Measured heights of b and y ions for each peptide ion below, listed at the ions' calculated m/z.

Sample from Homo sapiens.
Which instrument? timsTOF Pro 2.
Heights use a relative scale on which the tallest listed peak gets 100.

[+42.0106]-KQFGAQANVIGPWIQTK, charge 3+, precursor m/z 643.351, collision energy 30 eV
(299.171, 32) [b2] (376.219, 33) [y3] (386.721, 48) [y6++] (387.201, 14) [b7++] (415.232, 20) [y7++] (444.222, 77) [b8++] (489.303, 16) [y4] (493.756, 34) [b9++]
(503.261, 34) [b4] (574.298, 32) [b5] (675.382, 6) [y5] (702.357, 35) [b6] (772.435, 49) [y6] (773.394, 40) [b7] (829.457, 100) [y7] (887.437, 18) [b8]
(942.541, 23) [y8] (986.505, 14) [b9] (1041.609, 40) [y9] (1155.652, 27) [y10] (1156.611, 6) [b11] (1226.689, 15) [y11]

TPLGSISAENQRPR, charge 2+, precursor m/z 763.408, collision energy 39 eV
(272.172, 30) [y2] (369.213, 99) [b4] (456.245, 47) [b5] (556.331, 34) [y4] (569.329, 100) [b6] (670.374, 81) [y5] (799.417, 14) [y6] (957.486, 49) [y8]
(1098.543, 66) [b11] (1214.624, 15) [y11]

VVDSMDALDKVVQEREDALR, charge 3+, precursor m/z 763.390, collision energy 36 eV
(288.203, 77) [y2] (314.171, 49) [b3] (359.240, 15) [y3] (401.203, 35) [b4] (474.267, 88) [y4] (508.760, 38) [y8++] (532.244, 30) [b5] (537.760, 19) [b10++]
(558.294, 42) [y9++] (603.310, 27) [y5] (607.828, 40) [y10++] (636.829, 8) [b12++] (647.271, 73) [b6] (671.875, 55) [y11++] (718.308, 16) [b7] (729.389, 78) [y12++]
(759.411, 18) [y6] (765.379, 34) [b14++] (785.931, 55) [y13++] (821.450, 36) [y14++] (831.392, 29) [b8] (843.430, 8) [b15++] (878.963, 68) [y15++] (944.483, 39) [y16++]
(965.465, 36) [b17++] (987.999, 18) [y17++] (1045.513, 100) [y18++] (1057.525, 17) [b19++] (1095.047, 16) [y19++] (1115.580, 8) [y9] (1272.650, 8) [b12]

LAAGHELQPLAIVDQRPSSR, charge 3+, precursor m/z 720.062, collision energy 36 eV
(256.166, 7) [b3] (365.701, 100) [y6++] (410.719, 35) [b8++] (423.215, 16) [y7++] (446.236, 18) [y4] (450.246, 32) [b5] (472.749, 25) [y8++] (515.788, 49) [b10++]
(551.306, 6) [b11++] (564.810, 27) [y10++] (579.289, 41) [b6] (621.352, 8) [y11++] (669.878, 53) [y12++] (692.373, 37) [b7] (730.395, 25) [y6] (733.907, 39) [y13++]
(790.449, 60) [y14++] (820.431, 24) [b8] (845.422, 15) [y7] (854.971, 35) [y15++] (923.500, 28) [y16++] (944.491, 9) [y8] (952.011, 6) [y17++] (987.529, 27) [y18++]
(992.534, 47) [b19++] (1023.048, 6) [y19++] (1101.605, 6) [b11] (1128.612, 17) [y10] (1338.749, 16) [y12] (1428.785, 32) [b14] (1466.807, 16) [y13]

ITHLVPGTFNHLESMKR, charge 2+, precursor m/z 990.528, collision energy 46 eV
(352.198, 60) [b3] (465.282, 100) [b4] (564.350, 60) [b5] (819.472, 55) [b8] (1262.631, 10) [y10] (1319.652, 10) [y11] (1416.705, 42) [y12] (1628.858, 36) [y14]

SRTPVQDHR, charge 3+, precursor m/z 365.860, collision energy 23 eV
(244.140, 24) [b2] (312.178, 100) [y2] (345.188, 54) [b3] (427.205, 12) [y3] (442.241, 15) [b4] (541.309, 58) [b5] (555.263, 20) [y4] (654.332, 5) [y5]

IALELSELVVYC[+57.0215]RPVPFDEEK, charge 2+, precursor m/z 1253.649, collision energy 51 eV
(405.198, 90) [y3] (627.371, 100) [b6] (756.414, 86) [b7] (764.346, 17) [y6] (869.498, 19) [b8] (960.467, 17) [y8] (968.566, 48) [b9] (1067.635, 41) [b10]
(1276.599, 36) [y10] (1439.662, 16) [y11] (1546.830, 52) [b13]

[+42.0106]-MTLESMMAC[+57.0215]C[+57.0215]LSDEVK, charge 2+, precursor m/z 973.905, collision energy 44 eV
(275.106, 73) [b2] (388.190, 81) [b3] (490.251, 86) [y4] (517.233, 78) [b4] (577.283, 16) [y5] (604.265, 89) [b5] (690.367, 58) [y6] (735.305, 31) [b6]
(850.398, 16) [y7] (866.346, 59) [b7] (937.383, 38) [b8] (1010.428, 100) [y8] (1081.465, 31) [y9] (1212.506, 33) [y10] (1343.546, 16) [y11] (1430.578, 17) [y12]

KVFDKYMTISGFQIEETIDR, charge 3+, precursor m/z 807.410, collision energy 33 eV
(290.146, 17) [y2] (381.685, 48) [y6++] (403.230, 16) [y3] (438.227, 83) [y7++] (490.266, 38) [b4] (502.256, 8) [y8++] (504.278, 100) [y4] (507.260, 44) [b8++]
(563.802, 21) [b9++] (575.791, 16) [y9++] (604.301, 8) [y10++] (607.318, 21) [b10++] (633.320, 59) [y5] (635.829, 28) [b11++] (647.817, 82) [y11++] (704.359, 62) [y12++]
(709.363, 20) [b12++] (762.363, 44) [y6] (773.392, 56) [b13++] (781.424, 29) [b6] (829.934, 35) [b14++] (875.447, 47) [y7] (894.455, 21) [b15++] (912.465, 8) [b7]
(965.983, 32) [y16++] (1003.505, 8) [y8] (1097.030, 26) [y18++] (1123.556, 42) [b19++] (1126.597, 16) [b9] (1150.574, 8) [y9] (1207.595, 30) [y10] (1213.629, 10) [b10]
(1294.627, 10) [y11] (1407.711, 16) [y12] (1417.718, 46) [b12] (1658.861, 34) [b14]

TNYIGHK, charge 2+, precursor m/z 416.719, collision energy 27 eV
(216.098, 17) [b2] (284.172, 13) [y2] (341.193, 66) [y3] (379.161, 23) [b3] (454.277, 84) [y4] (617.341, 100) [y5] (686.326, 6) [b6] (731.383, 39) [y6]

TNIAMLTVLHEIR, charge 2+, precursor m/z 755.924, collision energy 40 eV
(216.098, 11) [b2] (288.203, 80) [y2] (329.182, 59) [b3] (400.219, 41) [b4] (417.246, 26) [y3] (531.260, 30) [b5] (554.305, 86) [y4] (644.344, 34) [b6]
(667.389, 100) [y5] (766.457, 57) [y6] (844.460, 27) [b8] (867.505, 75) [y7] (980.589, 51) [y8] (1094.603, 55) [b10] (1111.629, 80) [y9] (1182.666, 67) [y10]
(1295.750, 24) [y11]

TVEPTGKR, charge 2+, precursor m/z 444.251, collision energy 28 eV
(360.235, 22) [y3] (461.283, 63) [y4] (558.336, 100) [y5] (687.378, 10) [y6] (713.383, 24) [b7] (786.447, 36) [y7]

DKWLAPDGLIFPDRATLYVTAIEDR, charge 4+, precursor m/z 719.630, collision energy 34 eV
(290.146, 26) [y2] (419.188, 38) [y3] (498.761, 24) [b9++] (532.273, 62) [y4] (543.293, 18) [b4] (603.310, 43) [y5] (614.330, 55) [b5] (626.333, 15) [y11++]
(704.357, 100) [y6] (704.383, 53) [y12++] (803.426, 30) [y7] (810.423, 7) [y14++] (883.431, 31) [b8] (883.957, 14) [y15++] (898.970, 22) [b16++] (940.499, 18) [y16++]
(955.512, 20) [b17++] (966.489, 37) [y8] (996.515, 20) [b9] (1079.573, 55) [y9] (1083.066, 32) [y19++] (1086.578, 55) [b19++] (1109.599, 34) [b10] (1167.110, 9) [y21++]
(1256.667, 7) [b11]